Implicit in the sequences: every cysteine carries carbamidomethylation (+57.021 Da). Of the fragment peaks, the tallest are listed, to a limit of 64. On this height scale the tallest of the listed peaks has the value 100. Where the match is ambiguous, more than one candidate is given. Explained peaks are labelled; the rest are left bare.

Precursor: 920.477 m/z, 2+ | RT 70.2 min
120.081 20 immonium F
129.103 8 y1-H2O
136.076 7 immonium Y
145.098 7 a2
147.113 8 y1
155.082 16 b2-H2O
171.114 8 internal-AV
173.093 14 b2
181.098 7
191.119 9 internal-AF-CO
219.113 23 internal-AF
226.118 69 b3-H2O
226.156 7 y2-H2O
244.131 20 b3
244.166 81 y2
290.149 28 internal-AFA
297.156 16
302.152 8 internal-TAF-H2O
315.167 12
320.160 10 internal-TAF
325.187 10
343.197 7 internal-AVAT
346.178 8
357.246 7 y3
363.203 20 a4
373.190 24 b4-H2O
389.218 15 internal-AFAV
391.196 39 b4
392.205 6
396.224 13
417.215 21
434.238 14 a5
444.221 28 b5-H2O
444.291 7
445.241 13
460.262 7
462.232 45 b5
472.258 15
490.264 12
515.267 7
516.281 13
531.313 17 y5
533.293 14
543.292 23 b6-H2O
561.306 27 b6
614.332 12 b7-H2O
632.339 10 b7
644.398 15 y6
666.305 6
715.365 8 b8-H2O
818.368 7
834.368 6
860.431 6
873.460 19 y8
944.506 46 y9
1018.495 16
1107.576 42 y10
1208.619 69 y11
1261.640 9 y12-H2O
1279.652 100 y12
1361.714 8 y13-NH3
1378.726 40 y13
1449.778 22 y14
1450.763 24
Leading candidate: ATAFAVATYANDLSSIPK
Conf.: high
Modified residues: none | Calculated monoisotopic mass: 1838.9414 Da | Bond coverage: 14 of 17 | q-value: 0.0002 | Protein: probable leucine aminopeptidase 2 (lap2, Q2ULM2) | Residues: 439-456 | Species: Aspergillus oryzae | Neutral mass: 1838.939 Da | Residues the ladder does not order: A1-T2, N11-D12

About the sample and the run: Species listed for the study: Lathyrus oleraceus and Aspergillus oryzae RIB40. Conditions of this sample: material: aqueous extract of colonized pea; time: 7 days; medium: whole yellow pea (solid-state fermentation). Digest: trypsin. Measurements were performed with Orbitrap Exploris 480 as the instrument.